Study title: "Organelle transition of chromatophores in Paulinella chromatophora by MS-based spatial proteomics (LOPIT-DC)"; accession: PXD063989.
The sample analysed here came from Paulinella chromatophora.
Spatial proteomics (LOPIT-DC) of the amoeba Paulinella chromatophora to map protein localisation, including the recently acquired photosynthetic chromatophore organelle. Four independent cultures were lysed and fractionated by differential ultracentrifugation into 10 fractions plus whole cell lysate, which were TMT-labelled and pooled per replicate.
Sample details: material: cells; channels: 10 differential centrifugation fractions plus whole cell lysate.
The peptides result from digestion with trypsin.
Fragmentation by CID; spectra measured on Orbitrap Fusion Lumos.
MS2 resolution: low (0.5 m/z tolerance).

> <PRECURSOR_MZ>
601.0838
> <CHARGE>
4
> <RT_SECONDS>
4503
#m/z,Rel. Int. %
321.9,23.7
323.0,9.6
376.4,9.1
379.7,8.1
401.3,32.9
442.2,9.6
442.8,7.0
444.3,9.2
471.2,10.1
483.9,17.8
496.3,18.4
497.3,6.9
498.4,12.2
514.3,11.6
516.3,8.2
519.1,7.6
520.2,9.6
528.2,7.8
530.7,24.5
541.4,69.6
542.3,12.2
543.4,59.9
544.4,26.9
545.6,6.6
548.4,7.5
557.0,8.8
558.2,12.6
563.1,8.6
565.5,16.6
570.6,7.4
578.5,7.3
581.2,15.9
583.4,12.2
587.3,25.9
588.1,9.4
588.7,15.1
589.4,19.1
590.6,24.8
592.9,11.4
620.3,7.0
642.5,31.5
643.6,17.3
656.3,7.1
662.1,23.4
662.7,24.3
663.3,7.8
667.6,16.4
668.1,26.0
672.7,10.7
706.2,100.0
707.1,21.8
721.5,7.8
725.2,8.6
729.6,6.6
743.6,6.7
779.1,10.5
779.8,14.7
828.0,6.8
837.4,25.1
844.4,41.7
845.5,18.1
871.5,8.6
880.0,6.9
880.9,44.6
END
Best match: [+229.1629]-TLVVSDFSEIN[+0.9840]AHK[+229.1629]PER
Match probability: 0.95
Elemental formula: C101[13C]8H175N25[15N]2O33; Precursor mass error: +0.3 ppm; Bonds covered: 9 of 16; Measured neutral mass: 2400.306 Da; Residues whose order the peaks leave open: T1-L2, E9-I10, N11-K14, P15-R17
Fragment annotation:
- 401.3: y(3)+
- 444.3: b(2)+
- 541.4: y(7)++
- 543.4: b(3)+
- 544.4: b(3)+ iso1
- 642.5: b(4)+
- 643.6: b(4)+ iso1
- 662.7: y(9)++
- 706.2: y(10)++
- 729.6: b(5)+
- 828.0: y(12)-H2O++
- 844.4: b(6)+
- 845.5: b(6)+ iso1
- 880.9: y(13)++